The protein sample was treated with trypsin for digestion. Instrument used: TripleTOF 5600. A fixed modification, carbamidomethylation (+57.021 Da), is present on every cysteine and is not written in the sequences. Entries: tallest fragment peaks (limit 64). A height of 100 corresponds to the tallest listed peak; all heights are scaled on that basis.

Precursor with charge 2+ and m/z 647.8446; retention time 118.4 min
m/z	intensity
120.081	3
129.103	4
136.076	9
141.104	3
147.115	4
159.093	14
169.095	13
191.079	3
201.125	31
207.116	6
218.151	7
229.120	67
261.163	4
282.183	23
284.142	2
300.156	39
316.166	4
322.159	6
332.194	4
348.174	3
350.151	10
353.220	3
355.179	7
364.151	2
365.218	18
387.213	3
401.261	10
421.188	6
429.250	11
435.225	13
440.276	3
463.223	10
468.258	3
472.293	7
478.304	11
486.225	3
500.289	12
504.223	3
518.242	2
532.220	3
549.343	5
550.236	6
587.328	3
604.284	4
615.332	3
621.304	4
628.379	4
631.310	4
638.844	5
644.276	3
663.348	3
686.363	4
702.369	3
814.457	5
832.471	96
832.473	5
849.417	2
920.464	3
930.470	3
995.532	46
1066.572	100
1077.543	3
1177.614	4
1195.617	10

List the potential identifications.
VEAYWPALFAK
Certainty: 99%

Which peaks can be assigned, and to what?
* 120.081 = immonium F
* 129.103 = y1-H2O
* 136.076 = immonium Y
* 147.115 = y1
* 159.093 = immonium W
* 201.125 = a2
* 218.151 = y2
* 229.120 = b2
* 261.163 = internal-LF
* 282.183 = internal-PAL
* 284.142 = internal-WP
* 300.156 = b3
* 350.151 = internal-YW
* 355.179 = internal-WPA
* 364.151 = internal-EAY
* 365.218 = y3
* 421.188 = internal-AYW
* 429.250 = internal-PALF
* 435.225 = a4
* 463.223 = b4
* 478.304 = y4
* 500.289 = internal-PALFA
* 518.242 = internal-AYWP
* 549.343 = y5
* 638.844 = precursor-H2O++
* 832.471 = y7
* 930.470 = b8
* 995.532 = y8
* 1066.572 = y9
* 1077.543 = b9
* 1177.614 = y10-H2O
* 1195.617 = y10